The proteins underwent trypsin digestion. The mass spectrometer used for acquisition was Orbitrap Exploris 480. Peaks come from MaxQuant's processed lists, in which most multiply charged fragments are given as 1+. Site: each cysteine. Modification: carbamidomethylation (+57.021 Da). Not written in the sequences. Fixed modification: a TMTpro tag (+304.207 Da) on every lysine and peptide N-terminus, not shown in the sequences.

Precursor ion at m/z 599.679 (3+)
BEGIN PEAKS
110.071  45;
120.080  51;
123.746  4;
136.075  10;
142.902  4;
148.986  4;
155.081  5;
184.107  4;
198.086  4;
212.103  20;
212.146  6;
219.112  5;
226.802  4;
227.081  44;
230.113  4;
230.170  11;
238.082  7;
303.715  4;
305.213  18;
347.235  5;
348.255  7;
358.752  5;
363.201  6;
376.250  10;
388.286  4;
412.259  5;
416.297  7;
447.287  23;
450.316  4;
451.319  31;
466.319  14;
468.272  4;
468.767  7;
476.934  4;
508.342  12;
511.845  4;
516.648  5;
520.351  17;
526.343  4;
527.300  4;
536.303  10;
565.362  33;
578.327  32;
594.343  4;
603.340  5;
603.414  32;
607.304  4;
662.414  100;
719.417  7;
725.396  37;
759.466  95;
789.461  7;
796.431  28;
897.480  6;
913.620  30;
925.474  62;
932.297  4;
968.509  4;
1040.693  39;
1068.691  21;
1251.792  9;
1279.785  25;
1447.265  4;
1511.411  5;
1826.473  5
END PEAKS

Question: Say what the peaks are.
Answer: 451.319 [y1+ +K], 508.342 [y2+ +G], 565.362 [y3+ +G], 662.414 [y4+ +P], 759.466 [y5+ +P], 376.250 [b1+ +A], 447.287 [b2+ +A], 578.327 [b3+ +M], 725.396 [b4+ +F], 796.431 [b5+ +A], 925.474 [b6+ +E], 348.255 [a1+], 897.480 [a6+], 155.081 [int PG], 212.103 [int PGG], 219.112 [int FA], 120.080 [immonium F], 305.213 [whole tag]

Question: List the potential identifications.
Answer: AAMFAELPPGGK (confident, 99%)

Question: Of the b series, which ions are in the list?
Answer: b1, b2, b3, b4, b5 and b6.

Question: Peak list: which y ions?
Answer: y1, y2, y3, y4 and y5.